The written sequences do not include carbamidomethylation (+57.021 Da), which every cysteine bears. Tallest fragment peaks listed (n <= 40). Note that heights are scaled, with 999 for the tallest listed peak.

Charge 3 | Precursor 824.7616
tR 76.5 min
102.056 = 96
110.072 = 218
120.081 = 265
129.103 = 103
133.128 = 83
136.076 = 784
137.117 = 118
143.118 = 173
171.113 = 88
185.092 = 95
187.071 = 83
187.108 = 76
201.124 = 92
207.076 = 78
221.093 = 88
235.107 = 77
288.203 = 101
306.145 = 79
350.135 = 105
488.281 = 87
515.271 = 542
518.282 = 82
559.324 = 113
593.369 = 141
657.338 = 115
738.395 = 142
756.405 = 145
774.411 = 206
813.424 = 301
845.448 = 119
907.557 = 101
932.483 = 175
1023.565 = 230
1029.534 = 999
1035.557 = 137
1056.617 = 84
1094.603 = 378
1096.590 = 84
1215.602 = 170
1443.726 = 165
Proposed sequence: (carb)-YVIHTVGPIAYGEPSASQAAELR
Estimated confidence: 0.99
Molecular formula: C110H170N30O35
Monoisotopic mass: 2471.2445 Da
Bonds covered: 15 of 22
From protein: ADP-ribose glycohydrolase MACROD1 (MACROD1, Q9BQ69)
Residues: 222-244
Order not fixed by the main ion series: I3-T5, P8-I9, G12-E13, S17-Q18, A20-E21, L22-R23
Annotation:
102.056 = 96 = immonium E
110.072 = 218 = immonium H
120.081 = 265 = none
129.103 = 103 = none
133.128 = 83 = none
136.076 = 784 = immonium Y
137.117 = 118 = none
143.118 = 173 = none
171.113 = 88 = none
185.092 = 95 = int PS
187.071 = 83 = int GE
187.108 = 76 = none
201.124 = 92 = int TV
207.076 = 78 = b1
221.093 = 88 = int YG
235.107 = 77 = int AY
288.203 = 101 = y2
306.145 = 79 = b2
350.135 = 105 = int YGE
488.281 = 87 = y4
515.271 = 542 = y10(2+)
518.282 = 82 = none
559.324 = 113 = y5
593.369 = 141 = none
657.338 = 115 = b5
738.395 = 142 = b6-18
756.405 = 145 = b6
774.411 = 206 = y7
813.424 = 301 = b7
845.448 = 119 = y8
907.557 = 101 = none
932.483 = 175 = y9
1023.565 = 230 = b9
1029.534 = 999 = y10
1035.557 = 137 = none
1056.617 = 84 = none
1094.603 = 378 = b10
1096.590 = 84 = none
1215.602 = 170 = y12
1443.726 = 165 = b13

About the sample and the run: Species sampled: Homo sapiens. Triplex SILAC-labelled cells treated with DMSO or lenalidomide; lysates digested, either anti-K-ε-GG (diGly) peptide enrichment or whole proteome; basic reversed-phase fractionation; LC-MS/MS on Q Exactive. The protease here was trypsin. The spectra were recorded with HCD fragmentation.